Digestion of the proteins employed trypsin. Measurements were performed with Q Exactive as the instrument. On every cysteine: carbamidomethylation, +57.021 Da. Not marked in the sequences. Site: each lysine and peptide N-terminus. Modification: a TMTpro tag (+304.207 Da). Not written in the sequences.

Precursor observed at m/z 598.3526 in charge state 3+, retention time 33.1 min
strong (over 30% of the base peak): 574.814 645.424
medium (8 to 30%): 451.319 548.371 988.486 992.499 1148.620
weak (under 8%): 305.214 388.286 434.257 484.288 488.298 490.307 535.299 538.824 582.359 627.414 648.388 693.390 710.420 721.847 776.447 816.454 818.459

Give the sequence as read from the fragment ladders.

The neutral mass calculated from the precursor m/z 598.3526 and charge 3+ is 1792.036 Da.

y series, reading in from the C-terminus, initial value water plus a proton (19.018):
y1 451.319: +432.301 = K(+304.21)
y2 548.371: +97.052 = P
y3 645.424: +97.053 = P
From the last y ion to the whole peptide (MH+): 1147.62 = a gap of unknown composition

Beginning at a proton (1.007), read the b ions from the N-terminus:
b1 434.257: +433.250 = E with the terminal +304.21
b2 535.299: +101.042 = T
b3 648.388: +113.089 = L/I
b4 776.447: +128.059 = Q
b ion 1148.620: +372.173 = perhaps W + W
Gap from the last b ion to MH+ - H2O: 626.41 = a gap of unknown composition

Together the steps give ETLQ<372.173>PPK, with each open stretch written as its mass. Read L as L or I.

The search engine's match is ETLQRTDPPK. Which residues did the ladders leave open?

372.173 = RTD (calculated 372.176)
The whole peptide comes to 1792.034 Da, against 1792.036 measured.

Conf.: high, 99%
Ions assigned: {"y_1": 451.319, "y_2": 548.371, "y_3": 645.424, "b_1": 434.257, "b_2": 535.299, "b_3": 648.388, "b_4": 776.447, "b_7": 1148.620, "b_7^2": 574.814, "y_3-H2O": 627.414, "tag ion": 305.214}